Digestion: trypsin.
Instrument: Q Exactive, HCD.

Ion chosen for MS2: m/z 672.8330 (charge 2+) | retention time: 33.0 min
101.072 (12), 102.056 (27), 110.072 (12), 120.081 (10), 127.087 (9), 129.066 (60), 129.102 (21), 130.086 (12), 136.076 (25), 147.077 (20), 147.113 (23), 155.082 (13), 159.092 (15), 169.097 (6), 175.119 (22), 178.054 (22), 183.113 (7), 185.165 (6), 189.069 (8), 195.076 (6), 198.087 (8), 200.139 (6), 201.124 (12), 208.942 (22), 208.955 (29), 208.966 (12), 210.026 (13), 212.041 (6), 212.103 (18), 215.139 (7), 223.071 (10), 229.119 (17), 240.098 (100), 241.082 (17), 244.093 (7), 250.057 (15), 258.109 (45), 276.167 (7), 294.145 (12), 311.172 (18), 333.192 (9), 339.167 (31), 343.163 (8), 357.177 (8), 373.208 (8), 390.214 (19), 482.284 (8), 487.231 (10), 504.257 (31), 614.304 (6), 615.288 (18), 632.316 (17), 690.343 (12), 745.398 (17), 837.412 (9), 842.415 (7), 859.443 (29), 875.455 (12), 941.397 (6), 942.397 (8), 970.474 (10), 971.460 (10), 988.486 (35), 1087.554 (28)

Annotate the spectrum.
- y1 +K, 147.11
- y2 +W, 333.19
- y3 +G, 390.21
- y4 +N, 504.26
- y5 +Q, 632.32
- y6 +L, 745.40
- y6^2, 373.21
- y7 +N, 859.44
- y8 +E, 988.49
- y9 +V, 1087.55
- b2 +EQ, 258.11
- b3 +V, 357.18
- y1-H2O, 129.10
- y1-NH3, 130.09
- y4-NH3, 487.23
- y5-NH3, 615.29
- y7-NH3, 842.42
- y8-H2O, 970.47
- y8-NH3, 971.46
- b2-H2O, 240.10
- b2-NH3, 241.08
- b3-H2O, 339.17
- a1, 102.06
- internal-VE-CO, 201.12
- internal-VE, 229.12
- internal-EN, 244.09
- internal-VEN, 343.16
- imm Q, 101.07
- imm W, 159.09

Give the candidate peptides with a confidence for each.
EQVENLQNGWK (near certain)

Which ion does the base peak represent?
The identity of the m/z 240.098 peak is b2-H2O: the first 2 residues (EQ), charge 1+ after loss of water.

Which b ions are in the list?
b2 and b3.